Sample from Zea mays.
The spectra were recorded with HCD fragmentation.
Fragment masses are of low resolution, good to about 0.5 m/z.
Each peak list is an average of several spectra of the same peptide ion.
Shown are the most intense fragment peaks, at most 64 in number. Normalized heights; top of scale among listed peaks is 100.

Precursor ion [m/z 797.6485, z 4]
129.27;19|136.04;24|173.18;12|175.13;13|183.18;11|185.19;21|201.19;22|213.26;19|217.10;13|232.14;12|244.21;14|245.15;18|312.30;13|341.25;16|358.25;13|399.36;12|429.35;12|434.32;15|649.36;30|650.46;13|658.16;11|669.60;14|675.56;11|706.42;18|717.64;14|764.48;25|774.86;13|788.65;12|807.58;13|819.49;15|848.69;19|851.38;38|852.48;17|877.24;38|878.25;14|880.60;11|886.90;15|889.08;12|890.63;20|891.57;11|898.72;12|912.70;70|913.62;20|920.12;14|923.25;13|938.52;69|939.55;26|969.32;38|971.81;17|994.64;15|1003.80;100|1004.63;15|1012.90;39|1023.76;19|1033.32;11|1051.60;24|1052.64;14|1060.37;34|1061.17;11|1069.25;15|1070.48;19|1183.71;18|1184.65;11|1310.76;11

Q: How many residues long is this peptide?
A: 30 amino acid residues.

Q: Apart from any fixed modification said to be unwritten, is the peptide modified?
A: Yes, as follows: oxidation on M15.

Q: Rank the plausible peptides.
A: IRAETIAAEDILHDM[Oxidation]GAISIISSDSQAMGR (prob. 0.99)

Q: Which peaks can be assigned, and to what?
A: 912.70 b17^2; 938.52 y9; 1012.90 b19^2; 969.32 b18^2; 851.38 y8; 877.24 b16^2; 649.36 y6; 939.55 y9 isotope; 764.48 y7; 1051.60 y10; 1070.48 b10; 848.69 b15^2; 1183.71 b11; 852.48 y8 isotope; 341.25 b3; 1069.25 b20^2; 434.32 y4; 717.64 b13^2; 175.13 y1; 650.46 y6 isotope; 232.14 y2; 1184.65 b11 isotope

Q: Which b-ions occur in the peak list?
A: b3, b10, b11, b13, b15, b16, b17, b18, b19 and b20.

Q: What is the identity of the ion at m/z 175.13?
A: m/z 175.13: y1, the last residue (R), charge 1+.

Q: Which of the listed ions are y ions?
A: y1, y2, y4, y6, y7, y8, y9 and y10.